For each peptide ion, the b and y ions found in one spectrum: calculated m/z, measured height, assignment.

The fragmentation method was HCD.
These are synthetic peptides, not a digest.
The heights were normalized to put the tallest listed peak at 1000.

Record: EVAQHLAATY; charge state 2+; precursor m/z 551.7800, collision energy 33
	921.479=60 = b9
	874.442=90 = y8
	820.431=280 = b8
	749.394=300 = b7
	678.357=290 = b6
	675.346=90 = y6
	565.273=170 = b5
	538.287=20 = y5
	428.214=20 = b4
	375.201=20 = b7^2+
	338.177=10 = y6^2+
	283.129=470 = y2
	229.118=90 = b2
	182.081=1000 = y1

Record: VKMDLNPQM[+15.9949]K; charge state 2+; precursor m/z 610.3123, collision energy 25
	992.454=1000 = y8
	861.413=273 = y7
	746.387=182 = y6
	701.365=182 = b6
	633.302=182 = y5
	560.778=545 = y9^2+
	519.260=455 = y4
	474.238=91 = b4
	359.211=91 = b3
	228.171=455 = b2

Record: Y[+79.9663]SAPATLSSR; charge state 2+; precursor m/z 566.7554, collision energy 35
	889.474=40 = y9
	802.442=130 = y8
	731.405=1000 = y7
	634.352=270 = y6
	563.315=290 = y5
	462.267=120 = y4
	402.106=20 = b3
	401.725=10 = y8^2+
	366.206=230 = y7^2+
	349.183=130 = y3
	331.069=90 = b2
	262.151=30 = y2
	175.119=40 = y1